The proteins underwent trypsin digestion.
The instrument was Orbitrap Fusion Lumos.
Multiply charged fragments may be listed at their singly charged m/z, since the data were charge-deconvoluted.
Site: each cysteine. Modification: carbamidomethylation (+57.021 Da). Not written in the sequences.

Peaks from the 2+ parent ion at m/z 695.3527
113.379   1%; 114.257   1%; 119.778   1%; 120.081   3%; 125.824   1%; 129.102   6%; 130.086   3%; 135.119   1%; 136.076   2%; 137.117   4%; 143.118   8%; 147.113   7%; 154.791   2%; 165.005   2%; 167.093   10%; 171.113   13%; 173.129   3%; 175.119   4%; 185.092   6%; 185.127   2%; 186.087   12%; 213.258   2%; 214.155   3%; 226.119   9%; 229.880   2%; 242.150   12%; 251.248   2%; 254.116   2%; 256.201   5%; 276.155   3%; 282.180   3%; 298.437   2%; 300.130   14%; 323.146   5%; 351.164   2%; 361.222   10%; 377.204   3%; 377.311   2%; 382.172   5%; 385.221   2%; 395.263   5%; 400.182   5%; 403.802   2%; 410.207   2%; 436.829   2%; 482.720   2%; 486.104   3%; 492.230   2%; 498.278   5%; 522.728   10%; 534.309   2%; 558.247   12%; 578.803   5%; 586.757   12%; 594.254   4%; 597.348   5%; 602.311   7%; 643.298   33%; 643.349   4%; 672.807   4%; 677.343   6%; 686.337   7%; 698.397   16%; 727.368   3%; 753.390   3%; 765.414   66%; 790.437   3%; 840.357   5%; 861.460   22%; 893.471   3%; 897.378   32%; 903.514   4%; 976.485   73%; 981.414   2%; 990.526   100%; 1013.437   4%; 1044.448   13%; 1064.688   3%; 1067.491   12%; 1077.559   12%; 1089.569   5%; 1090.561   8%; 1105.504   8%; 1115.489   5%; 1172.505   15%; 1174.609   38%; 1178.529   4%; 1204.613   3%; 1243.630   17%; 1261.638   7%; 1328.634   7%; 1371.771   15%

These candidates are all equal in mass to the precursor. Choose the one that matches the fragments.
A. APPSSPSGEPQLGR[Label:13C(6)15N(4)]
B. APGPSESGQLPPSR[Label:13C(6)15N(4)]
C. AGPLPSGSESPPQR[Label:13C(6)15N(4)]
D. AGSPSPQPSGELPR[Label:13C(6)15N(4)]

D
Matched fragment ions of the b and y series: 2 for A, 3 for B, 3 for C and 10 for D.

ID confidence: 99%
Peaks accounted for: 185.127 (y1), 282.180 (y2), 395.263 (y3), 765.414 (y7), 893.471 (y8), 990.526 (y9), 1077.559 (y10), 1174.609 (y11), 1261.638 (y12), 400.182 (b5), 578.803 (y11-H2O++), 1243.630 (y12-H2O), 382.172 (b5-H2O)